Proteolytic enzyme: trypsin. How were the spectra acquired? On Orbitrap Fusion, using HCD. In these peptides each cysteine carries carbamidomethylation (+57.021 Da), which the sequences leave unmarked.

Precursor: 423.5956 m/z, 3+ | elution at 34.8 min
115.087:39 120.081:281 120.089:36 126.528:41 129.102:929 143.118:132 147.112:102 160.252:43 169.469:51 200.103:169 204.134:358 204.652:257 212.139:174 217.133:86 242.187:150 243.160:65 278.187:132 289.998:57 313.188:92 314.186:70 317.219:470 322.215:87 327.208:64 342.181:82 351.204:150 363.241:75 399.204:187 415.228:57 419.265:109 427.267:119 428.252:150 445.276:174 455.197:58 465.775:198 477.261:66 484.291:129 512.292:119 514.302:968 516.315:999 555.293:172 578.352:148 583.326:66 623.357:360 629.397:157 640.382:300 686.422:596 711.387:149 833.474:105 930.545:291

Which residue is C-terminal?
Lysine, written K.

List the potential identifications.
LKPPFGIAQLGK
Estimated confidence: confident, 99%

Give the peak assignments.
{"y5": 516.315, "y10++": 514.302, "y1-H2O": 129.102, "y7": 686.422, "y3": 317.219, "b6-NH3": 623.357, "y2": 204.134, "b6": 640.382, "y9": 930.545, "immonium F": 120.081, "y9++": 465.775, "int. PPFG": 399.204, "y4": 445.276, "int. AQ": 200.103, "y6": 629.397, "b2": 242.187, "y4-NH3": 428.252, "y11++": 578.352, "y4-H2O": 427.267, "b4-NH3": 419.265, "y1": 147.112, "int. IAQ": 313.188, "b3-NH3": 322.215, "int. PPF": 342.181, "int. PPFGIA": 583.326}